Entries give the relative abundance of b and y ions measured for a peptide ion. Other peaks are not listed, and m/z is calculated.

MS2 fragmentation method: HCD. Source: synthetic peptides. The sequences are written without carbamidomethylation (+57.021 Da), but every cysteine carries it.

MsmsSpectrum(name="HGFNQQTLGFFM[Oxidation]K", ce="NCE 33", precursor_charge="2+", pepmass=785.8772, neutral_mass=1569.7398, msms=[(147.113, 95, "y1"), (195.088, 100, "b2"), (294.148, 62, "y2"), (342.156, 30, "b3"), (441.217, 36, "y3"), (456.199, 20, "b4"), (584.258, 16, "b5"), (615.303, 12, "y10++"), (645.307, 33, "y5"), (712.316, 36, "b6"), (758.391, 31, "y6"), (813.364, 41, "b7"), (926.448, 29, "b8"), (983.469, 65, "b9"), (1130.538, 89, "b10"), (1277.606, 32, "b11"), (1376.667, 16, "y11")])

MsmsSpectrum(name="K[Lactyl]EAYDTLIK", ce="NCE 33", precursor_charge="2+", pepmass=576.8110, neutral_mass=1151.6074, msms=[(147.113, 39, "y1"), (260.197, 27, "y2"), (330.166, 42, "b2"), (340.150, 2, "b5++"), (373.281, 10, "y3"), (401.203, 33, "b3"), (447.216, 1, "b7++"), (474.329, 21, "y4"), (564.266, 21, "b4"), (589.356, 14, "y5"), (679.293, 4, "b5"), (752.419, 25, "y6"), (780.341, 5, "b6"), (823.456, 100, "y7"), (952.499, 43, "y8")])

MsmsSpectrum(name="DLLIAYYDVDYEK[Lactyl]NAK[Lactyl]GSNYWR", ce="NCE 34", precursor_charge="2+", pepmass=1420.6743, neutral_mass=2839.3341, msms=[(175.119, 35, "y1"), (229.118, 75, "b2"), (342.202, 100, "b3"), (361.198, 16, "y2"), (455.286, 33, "b4"), (524.262, 10, "y3"), (526.324, 30, "b5"), (638.305, 11, "y4"), (689.387, 13, "b6"), (725.337, 14, "y5"), (782.358, 68, "y6"), (982.474, 23, "y7"), (1053.511, 26, "y8"), (1167.554, 37, "y9"), (1367.670, 31, "y10"), (1496.713, 22, "y11"), (1659.776, 28, "y12"), (1774.803, 22, "y13"), (1873.871, 9, "y14"), (1988.898, 12, "y15")])

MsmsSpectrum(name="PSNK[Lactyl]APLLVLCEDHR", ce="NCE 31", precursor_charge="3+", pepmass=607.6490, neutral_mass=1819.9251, msms=[(156.593, 1, "y2++"), (175.119, 59, "y1"), (185.092, 27, "b2"), (285.648, 9, "b5++"), (299.135, 9, "b3"), (312.178, 100, "y2"), (334.174, 49, "b6++"), (390.716, 18, "b7++"), (427.205, 9, "y3"), (447.258, 14, "b8++"), (499.251, 12, "b4"), (521.261, 2, "y8++"), (553.334, 2, "b10++"), (556.247, 35, "y4"), (570.288, 77, "b5"), (661.848, 4, "y11++"), (716.278, 1, "y5"), (780.425, 76, "b7"), (862.443, 3, "y14++"), (893.509, 37, "b8"), (1105.662, 2, "b10"), (1265.692, 1, "b11")])

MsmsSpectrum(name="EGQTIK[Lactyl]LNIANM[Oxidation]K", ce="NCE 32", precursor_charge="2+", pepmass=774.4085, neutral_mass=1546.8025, msms=[(147.113, 27, "y1"), (187.071, 12, "b2"), (294.148, 40, "y2"), (315.130, 64, "b3"), (408.191, 46, "y3"), (416.178, 28, "b4"), (479.228, 70, "y4"), (510.281, 3, "y8++"), (529.262, 18, "b5"), (566.823, 10, "y9++"), (592.312, 22, "y5"), (701.356, 3, "b12++"), (706.355, 59, "y6"), (729.378, 8, "b6"), (819.439, 67, "y7"), (842.462, 1, "b7"), (1019.555, 100, "y8"), (1132.639, 22, "y9"), (1233.687, 11, "y10")])

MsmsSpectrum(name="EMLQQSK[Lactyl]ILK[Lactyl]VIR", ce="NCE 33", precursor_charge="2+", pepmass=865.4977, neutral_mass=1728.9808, msms=[(175.119, 27, "y1"), (261.090, 47, "b2"), (288.203, 23, "y2"), (374.174, 9, "b3"), (387.271, 35, "y3"), (502.233, 4, "b4"), (550.856, 1, "y8++"), (587.388, 39, "y4"), (614.885, 1, "y9++"), (630.292, 3, "b5"), (678.914, 1, "y10++"), (700.472, 59, "y5"), (717.324, 2, "b6"), (813.556, 51, "y6"), (917.440, 2, "b7"), (1013.672, 37, "y7"), (1030.524, 1, "b8"), (1100.704, 100, "y8"), (1228.762, 88, "y9"), (1356.821, 35, "y10"), (1469.905, 9, "y11")])

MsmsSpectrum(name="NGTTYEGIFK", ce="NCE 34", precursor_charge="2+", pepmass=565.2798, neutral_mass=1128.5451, msms=[(147.113, 100, "y1"), (172.072, 31, "b2"), (273.119, 12, "b3"), (294.181, 88, "y2"), (407.265, 7, "y3"), (464.287, 51, "y4"), (593.329, 61, "y5"), (756.393, 84, "y6"), (857.440, 83, "y7"), (958.488, 25, "y8"), (1015.509, 18, "y9")])

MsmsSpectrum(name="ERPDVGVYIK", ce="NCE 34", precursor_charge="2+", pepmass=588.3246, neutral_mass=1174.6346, msms=[(147.113, 46, "y1"), (260.197, 22, "y2"), (286.151, 8, "b2"), (327.664, 1, "b6++"), (377.198, 3, "b7++"), (423.260, 10, "y3"), (445.753, 3, "y8++"), (458.730, 2, "b8++"), (498.231, 19, "b4"), (522.329, 1, "y4"), (523.803, 7, "y9++"), (597.299, 4, "b5"), (654.321, 32, "b6"), (678.419, 7, "y6"), (753.389, 82, "b7"), (890.498, 10, "y8"), (916.452, 100, "b8"), (1029.536, 20, "b9")])

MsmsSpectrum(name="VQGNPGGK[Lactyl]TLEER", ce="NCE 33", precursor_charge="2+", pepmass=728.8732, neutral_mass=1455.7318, msms=[(175.119, 16, "y1"), (228.134, 28, "b2"), (285.156, 8, "b3"), (304.162, 9, "y2"), (399.199, 6, "b4"), (433.204, 5, "y3"), (529.777, 44, "y9++"), (546.288, 4, "y4"), (615.310, 3, "y11++"), (647.336, 12, "y5"), (847.452, 3, "y6"), (904.473, 11, "y7"), (961.495, 18, "y8"), (1058.548, 100, "y9"), (1172.591, 8, "y10"), (1229.612, 56, "y11"), (1357.671, 1, "y12")])

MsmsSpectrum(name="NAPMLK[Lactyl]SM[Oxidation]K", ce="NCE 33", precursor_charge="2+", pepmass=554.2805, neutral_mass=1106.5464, msms=[(147.113, 7, "y1"), (186.087, 20, "b2"), (283.140, 6, "b3"), (294.148, 5, "y2"), (347.694, 1, "y5++"), (381.180, 18, "y3"), (413.214, 2, "y6++"), (414.181, 1, "b4"), (461.740, 100, "y7++"), (497.259, 2, "y8++"), (581.296, 22, "y4"), (694.380, 42, "y5"), (825.421, 32, "y6"), (922.474, 58, "y7"), (993.511, 1, "y8")])

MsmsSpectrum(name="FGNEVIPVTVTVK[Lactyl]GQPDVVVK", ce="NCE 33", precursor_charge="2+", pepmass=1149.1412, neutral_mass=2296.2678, msms=[(147.113, 12, "y1"), (205.097, 8, "b2"), (246.181, 11, "y2"), (319.140, 41, "b3"), (345.250, 11, "y3"), (444.318, 15, "y4"), (448.183, 62, "b4"), (547.251, 37, "b5"), (656.398, 73, "y6"), (660.335, 14, "b6"), (784.456, 6, "y7"), (841.478, 45, "y8"), (1026.554, 4, "b19++"), (1041.594, 36, "y9"), (1140.662, 12, "y10"), (1241.710, 26, "y11"), (1340.778, 9, "y12"), (1441.826, 21, "y13"), (1637.947, 100, "y15"), (1751.031, 11, "y16")])

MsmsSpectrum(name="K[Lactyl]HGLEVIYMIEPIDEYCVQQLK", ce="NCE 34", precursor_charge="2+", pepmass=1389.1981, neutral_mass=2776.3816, msms=[(338.182, 100, "b2"), (388.255, 6, "y3"), (395.204, 28, "b3"), (508.288, 26, "b4"), (516.314, 11, "y4"), (615.382, 12, "y5"), (637.330, 38, "b5"), (736.399, 45, "b6"), (849.483, 30, "b7"), (1012.546, 16, "b8"), (1143.587, 14, "b9"), (1256.671, 7, "b10"), (1385.713, 10, "b11")])

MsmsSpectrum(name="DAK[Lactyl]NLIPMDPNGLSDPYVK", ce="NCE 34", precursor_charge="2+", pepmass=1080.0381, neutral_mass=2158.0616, msms=[(147.113, 5, "y1"), (187.071, 3, "b2"), (246.181, 13, "y2"), (387.187, 85, "b3"), (409.245, 5, "y3"), (501.230, 51, "b4"), (506.297, 87, "y4"), (614.314, 100, "b5"), (621.324, 10, "y5"), (708.356, 14, "y6"), (727.398, 6, "b6"), (821.440, 2, "y7"), (878.462, 6, "y8"), (992.505, 3, "y9"), (1089.557, 93, "y10"), (1204.584, 7, "y11"), (1432.678, 93, "y13"), (1545.762, 5, "y14")])